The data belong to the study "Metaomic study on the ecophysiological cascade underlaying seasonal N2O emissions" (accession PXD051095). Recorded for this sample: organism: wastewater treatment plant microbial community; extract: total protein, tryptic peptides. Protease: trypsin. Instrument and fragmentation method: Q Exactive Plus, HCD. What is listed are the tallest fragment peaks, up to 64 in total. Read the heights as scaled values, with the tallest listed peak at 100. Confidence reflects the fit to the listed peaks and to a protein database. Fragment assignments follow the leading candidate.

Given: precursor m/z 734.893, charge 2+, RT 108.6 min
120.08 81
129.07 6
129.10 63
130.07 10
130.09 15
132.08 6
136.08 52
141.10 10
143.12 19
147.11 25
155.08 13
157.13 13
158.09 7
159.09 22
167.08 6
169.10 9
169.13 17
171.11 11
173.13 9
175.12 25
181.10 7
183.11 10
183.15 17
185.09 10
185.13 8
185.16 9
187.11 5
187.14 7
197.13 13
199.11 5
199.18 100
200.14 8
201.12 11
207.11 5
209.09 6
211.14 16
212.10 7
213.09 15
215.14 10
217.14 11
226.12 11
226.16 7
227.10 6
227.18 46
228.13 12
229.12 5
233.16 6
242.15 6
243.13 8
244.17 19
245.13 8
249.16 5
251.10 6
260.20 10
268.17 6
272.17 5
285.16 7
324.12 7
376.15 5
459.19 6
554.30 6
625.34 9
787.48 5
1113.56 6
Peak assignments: 147.11 [y(1)]; 260.20 [y(2)]; 554.30 [y(4)]; 625.34 [y(5)]; 1113.56 [y(9)]; 227.18 [b(2)]; 129.10 [y(1)-H2O]; 130.09 [y(1)-NH3]; 199.18 [a(2)]; 376.15 [int. PDY]; 136.08 [Y immonium]
First choice: LLEPDYLAYMLK
Posterior probability: 99%
Modified residues: none
Molecular formula: C70H109N13O19S
Cleavages seen: 6 of 11
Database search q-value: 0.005
Precursor neutral mass: 1467.771 Da
Order taken from the database: P4-L7, Y9-M10